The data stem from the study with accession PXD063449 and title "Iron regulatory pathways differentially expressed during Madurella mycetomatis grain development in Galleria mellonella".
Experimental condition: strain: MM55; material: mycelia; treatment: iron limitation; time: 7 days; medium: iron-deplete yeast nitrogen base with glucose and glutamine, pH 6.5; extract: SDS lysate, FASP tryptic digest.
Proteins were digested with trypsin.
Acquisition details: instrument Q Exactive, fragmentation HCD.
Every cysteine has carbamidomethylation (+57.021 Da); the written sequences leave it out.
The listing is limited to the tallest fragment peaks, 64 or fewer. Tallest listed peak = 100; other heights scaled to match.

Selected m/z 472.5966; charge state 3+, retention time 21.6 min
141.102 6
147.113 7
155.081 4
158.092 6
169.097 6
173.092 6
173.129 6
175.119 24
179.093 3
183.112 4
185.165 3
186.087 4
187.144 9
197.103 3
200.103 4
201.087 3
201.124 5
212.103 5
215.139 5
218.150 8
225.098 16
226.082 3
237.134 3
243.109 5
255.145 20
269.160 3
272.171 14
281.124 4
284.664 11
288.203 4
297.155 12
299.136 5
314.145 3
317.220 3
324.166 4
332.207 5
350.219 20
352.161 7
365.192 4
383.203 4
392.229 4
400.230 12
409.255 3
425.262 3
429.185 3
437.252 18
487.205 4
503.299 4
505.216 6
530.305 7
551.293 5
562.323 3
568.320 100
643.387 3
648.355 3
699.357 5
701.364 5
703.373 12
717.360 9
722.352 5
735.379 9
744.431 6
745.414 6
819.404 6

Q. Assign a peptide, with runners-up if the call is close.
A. LVHSPGGSLPAQPR
Confidence: very high

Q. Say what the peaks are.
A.
* 175.119 = y1
* 272.171 = y2
* 400.230 = y3
* 568.320 = y5
* 284.664 = y5++
* 350.219 = b3
* 437.252 = b4
* 735.379 = b8
* 158.092 = y1-NH3
* 255.145 = y2-NH3
* 383.203 = y3-NH3
* 551.293 = y5-NH3
* 332.207 = b3-H2O
* 185.165 = a2
* 409.255 = a4
* 141.102 = internal PA-CO
* 155.081 = internal PG
* 169.097 = internal PA
* 173.129 = internal SL-CO
* 183.112 = internal SL-H2O
* 197.103 = internal HS-CO
* 200.103 = internal AQ
* 201.124 = internal SL
* 212.103 = internal PGG
* 225.098 = internal HS
* 237.134 = internal VH
* 297.155 = internal PAQ
* 299.136 = internal SPGG
* 324.166 = internal VHS
Looks chimeric with: ANSSEVSHPPNTVTIPCHHIR (5+, m/z 471.43): b2 186.087, y2 288.203, y3 425.262, y4 562.323, y5 722.352, y6 819.404